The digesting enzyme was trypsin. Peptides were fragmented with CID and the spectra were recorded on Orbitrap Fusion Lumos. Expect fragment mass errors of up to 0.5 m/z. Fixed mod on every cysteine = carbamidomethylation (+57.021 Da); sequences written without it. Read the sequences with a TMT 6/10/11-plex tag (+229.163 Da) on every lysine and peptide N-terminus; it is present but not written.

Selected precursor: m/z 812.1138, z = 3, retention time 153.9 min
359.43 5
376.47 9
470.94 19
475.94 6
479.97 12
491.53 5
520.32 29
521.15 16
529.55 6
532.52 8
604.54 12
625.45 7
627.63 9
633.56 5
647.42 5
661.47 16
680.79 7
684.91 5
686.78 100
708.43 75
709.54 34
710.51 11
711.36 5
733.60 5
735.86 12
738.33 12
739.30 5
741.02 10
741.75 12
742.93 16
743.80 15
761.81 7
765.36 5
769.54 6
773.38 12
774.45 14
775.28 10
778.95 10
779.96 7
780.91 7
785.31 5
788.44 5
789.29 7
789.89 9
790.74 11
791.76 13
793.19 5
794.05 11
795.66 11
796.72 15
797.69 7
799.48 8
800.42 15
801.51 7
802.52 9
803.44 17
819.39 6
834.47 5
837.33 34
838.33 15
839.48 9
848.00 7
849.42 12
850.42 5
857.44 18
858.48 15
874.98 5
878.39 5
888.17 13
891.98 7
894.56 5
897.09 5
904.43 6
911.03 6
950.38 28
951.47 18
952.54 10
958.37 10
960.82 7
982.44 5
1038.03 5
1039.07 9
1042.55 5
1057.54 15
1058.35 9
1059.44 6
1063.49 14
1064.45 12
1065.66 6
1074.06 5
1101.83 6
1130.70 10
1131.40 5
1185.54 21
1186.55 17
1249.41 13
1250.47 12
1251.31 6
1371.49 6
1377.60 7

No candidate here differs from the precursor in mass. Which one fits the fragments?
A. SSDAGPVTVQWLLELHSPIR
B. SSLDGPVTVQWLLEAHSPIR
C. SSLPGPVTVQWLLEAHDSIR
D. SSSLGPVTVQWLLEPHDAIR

The peptide is SSSLGPVTVQWLLEPHDAIR (D).

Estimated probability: 99%
Interpreted peaks: 708.43 y6 | 837.33 y7 | 950.38 y8 | 1063.49 y9 | 625.45 y10++ | 1377.60 y11 | 789.89 y13++ | 857.44 b7 | 958.37 b8 | 1057.54 b9 | 1185.54 b10 | 686.78 b11++ | 742.93 b12++ | 799.48 b13++ | 1074.06 b18++ | 1130.70 b19++ | 819.39 y7-H2O | 709.54 y6 isotope | 838.33 y7 isotope | 951.47 y8 isotope | 1058.35 b9 isotope | 1064.45 y9 isotope | 1186.55 b10 isotope